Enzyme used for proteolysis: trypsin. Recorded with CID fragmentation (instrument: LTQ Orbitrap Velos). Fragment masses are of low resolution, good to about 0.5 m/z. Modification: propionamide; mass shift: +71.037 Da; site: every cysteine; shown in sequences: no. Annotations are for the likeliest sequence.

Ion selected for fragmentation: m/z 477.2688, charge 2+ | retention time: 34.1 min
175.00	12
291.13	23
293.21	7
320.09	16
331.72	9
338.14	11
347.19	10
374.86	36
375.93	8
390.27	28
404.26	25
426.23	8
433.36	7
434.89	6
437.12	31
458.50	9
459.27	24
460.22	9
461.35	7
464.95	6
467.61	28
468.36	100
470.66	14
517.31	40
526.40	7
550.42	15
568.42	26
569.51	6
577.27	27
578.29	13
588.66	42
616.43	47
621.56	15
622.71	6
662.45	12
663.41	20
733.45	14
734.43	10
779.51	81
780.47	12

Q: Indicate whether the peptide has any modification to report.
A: No, there is none to report.

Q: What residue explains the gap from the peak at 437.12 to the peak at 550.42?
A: Spacing 113.30 -> leucine or isoleucine (L/I), residue mass 113.08.

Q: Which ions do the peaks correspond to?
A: {"y3 +SGK": 291.13, "y4 +L": 404.26, "y5 +L": 517.31, "y6 +V": 616.43, "y7 +Y": 779.51, "y7²⁺": 390.27, "b2 +SS": 175.00, "b3 +Y": 338.14, "b4 +V": 437.12, "b5 +L": 550.42, "b6 +L": 663.41, "b3-H2O": 320.09, "p-H2O²⁺": 468.36, "y7 M+1": 780.47}

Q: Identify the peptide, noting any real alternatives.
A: SSYVLLSGK (confidence 99%)

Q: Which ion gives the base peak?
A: The peak at m/z 468.36 is the ion p-H2O²⁺, which here means the whole peptide after loss of water.

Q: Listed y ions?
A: y3, y4, y5, y6 and y7.

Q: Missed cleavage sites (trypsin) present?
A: The peptide contains none.

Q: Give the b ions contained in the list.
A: b2, b3, b4, b5 and b6.